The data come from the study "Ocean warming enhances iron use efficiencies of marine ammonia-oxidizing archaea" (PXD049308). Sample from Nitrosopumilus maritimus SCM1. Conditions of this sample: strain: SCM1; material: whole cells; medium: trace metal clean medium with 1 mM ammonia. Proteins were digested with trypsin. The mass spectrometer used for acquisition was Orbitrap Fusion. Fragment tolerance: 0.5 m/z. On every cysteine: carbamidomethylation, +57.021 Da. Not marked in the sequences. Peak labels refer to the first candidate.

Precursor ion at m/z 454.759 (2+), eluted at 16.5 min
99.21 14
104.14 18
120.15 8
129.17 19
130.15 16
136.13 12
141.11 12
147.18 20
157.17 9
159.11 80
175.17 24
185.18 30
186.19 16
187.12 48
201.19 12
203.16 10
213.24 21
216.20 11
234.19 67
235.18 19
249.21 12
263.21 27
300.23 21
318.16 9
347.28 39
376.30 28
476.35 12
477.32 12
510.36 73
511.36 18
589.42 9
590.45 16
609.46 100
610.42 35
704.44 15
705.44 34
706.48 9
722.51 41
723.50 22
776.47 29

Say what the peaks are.
m/z 129.17: y1-H2O
m/z 136.13: immonium Y
m/z 147.18: y1
m/z 159.11: a2
m/z 187.12: b2
m/z 216.20: y2-H2O
m/z 234.19: y2
m/z 300.23: b3
m/z 347.28: y3
m/z 510.36: y4
m/z 511.36: y4 isotope
m/z 609.46: y5
m/z 610.42: y5 isotope
m/z 705.44: y6-NH3
m/z 706.48: y6-NH3 isotope
m/z 722.51: y6
m/z 723.50: y6 isotope
m/z 776.47: y7-NH3

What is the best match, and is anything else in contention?
#1 DAIVYISK	99%